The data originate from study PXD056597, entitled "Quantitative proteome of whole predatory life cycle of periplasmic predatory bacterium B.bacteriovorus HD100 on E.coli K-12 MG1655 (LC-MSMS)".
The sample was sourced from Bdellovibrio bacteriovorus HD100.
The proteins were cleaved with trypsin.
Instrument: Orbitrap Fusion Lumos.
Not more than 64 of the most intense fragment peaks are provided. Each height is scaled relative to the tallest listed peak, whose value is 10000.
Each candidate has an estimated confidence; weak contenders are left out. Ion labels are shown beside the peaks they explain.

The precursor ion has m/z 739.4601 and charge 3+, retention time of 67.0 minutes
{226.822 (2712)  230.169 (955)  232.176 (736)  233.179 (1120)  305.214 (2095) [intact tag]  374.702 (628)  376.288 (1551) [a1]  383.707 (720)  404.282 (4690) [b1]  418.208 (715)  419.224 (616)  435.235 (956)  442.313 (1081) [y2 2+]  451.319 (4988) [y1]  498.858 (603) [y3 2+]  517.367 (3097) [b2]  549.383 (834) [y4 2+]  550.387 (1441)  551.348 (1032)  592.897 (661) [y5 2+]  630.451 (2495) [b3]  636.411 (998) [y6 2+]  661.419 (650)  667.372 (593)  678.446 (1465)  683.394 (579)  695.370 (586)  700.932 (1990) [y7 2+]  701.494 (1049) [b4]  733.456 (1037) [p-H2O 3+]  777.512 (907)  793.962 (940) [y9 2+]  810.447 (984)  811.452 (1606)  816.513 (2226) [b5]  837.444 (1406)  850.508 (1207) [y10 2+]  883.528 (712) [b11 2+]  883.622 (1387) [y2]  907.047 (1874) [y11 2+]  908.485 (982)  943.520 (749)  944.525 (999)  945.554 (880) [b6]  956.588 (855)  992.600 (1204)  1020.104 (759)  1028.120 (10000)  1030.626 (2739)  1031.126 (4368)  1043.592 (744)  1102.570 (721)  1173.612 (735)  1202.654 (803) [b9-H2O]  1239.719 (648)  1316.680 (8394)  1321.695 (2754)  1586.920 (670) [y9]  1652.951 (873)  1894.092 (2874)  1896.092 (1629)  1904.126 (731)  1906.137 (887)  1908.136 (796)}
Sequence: (tmtpro)-VLLADESSTIK(tmtpro)K(tmtpro)
Match confidence: 99%
Other contenders: -
PTMs: a TMTpro tag on the N-terminus, a TMTpro tag on K11 and a TMTpro tag on K12 | Cleavages seen: 11 of 11 | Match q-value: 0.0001 | Species: Bdellovibrio bacteriovorus | Neutral mass: 2215.358 Da
Looks chimeric with: (tmtpro)-AQYLYVPYR (2+), giving y3 (435.235), b3 (667.372), y6 (810.447), b5 (943.520)